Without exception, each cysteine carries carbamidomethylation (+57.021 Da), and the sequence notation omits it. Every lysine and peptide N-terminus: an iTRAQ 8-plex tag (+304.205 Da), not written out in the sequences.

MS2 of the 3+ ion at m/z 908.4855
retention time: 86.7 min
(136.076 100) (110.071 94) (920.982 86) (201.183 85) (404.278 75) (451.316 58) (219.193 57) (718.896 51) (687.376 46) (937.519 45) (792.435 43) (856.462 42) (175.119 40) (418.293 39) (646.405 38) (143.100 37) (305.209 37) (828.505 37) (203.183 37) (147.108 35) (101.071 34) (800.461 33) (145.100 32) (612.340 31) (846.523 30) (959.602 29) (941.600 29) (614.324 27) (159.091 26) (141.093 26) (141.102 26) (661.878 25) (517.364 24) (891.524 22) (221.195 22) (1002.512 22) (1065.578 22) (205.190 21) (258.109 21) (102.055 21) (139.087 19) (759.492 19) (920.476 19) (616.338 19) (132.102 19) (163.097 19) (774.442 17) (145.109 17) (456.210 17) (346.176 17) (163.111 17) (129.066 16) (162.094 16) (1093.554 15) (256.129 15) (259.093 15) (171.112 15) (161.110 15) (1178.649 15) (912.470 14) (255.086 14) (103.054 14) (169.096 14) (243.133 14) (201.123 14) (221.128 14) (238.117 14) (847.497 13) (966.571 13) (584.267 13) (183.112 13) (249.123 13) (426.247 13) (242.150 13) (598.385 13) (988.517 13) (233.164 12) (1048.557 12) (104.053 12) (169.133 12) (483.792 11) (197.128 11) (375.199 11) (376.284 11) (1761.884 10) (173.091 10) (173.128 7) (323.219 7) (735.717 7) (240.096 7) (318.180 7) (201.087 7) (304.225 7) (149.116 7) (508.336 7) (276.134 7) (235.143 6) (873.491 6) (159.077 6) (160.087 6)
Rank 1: NKDQEVNFQEYVTFLGAL 0.99
Precursor mass error: -3.0 ppm
Share of listed intensity explained: 25%
Protein's organism: Homo sapiens
Measured neutral mass: 2722.435 Da
Specificity: one end was not made by the enzyme
Fragment ions:
| m/z | ion |
|---|---|
| 101.071 | immonium Q |
| 102.055 | immonium E |
| 132.102 | y1 |
| 136.076 | immonium Y |
| 242.150 | y3-H2O |
| 305.209 | whole tag |
| 318.180 | internal FLG |
| 483.792 | b3^2 |
| 612.340 | b5^2 |
| 661.878 | b6^2 |
| 718.896 | b7^2 |
| 792.435 | b8^2 |
| 856.462 | b9^2 |
| 912.470 | b10-NH3^2 |
| 920.982 | b10^2 |
| 966.571 | b3 |
| 1002.512 | b11^2 |
| 1093.554 | b13-H2O^2 |

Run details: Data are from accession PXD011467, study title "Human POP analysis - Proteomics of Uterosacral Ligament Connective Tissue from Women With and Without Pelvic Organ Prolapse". The sample material stems from Homo sapiens. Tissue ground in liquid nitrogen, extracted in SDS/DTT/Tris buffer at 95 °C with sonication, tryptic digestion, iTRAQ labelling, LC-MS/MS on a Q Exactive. Conditions of this sample: material: uterosacral ligament connective tissue. Digestion: trypsin. Recorded on Q Exactive.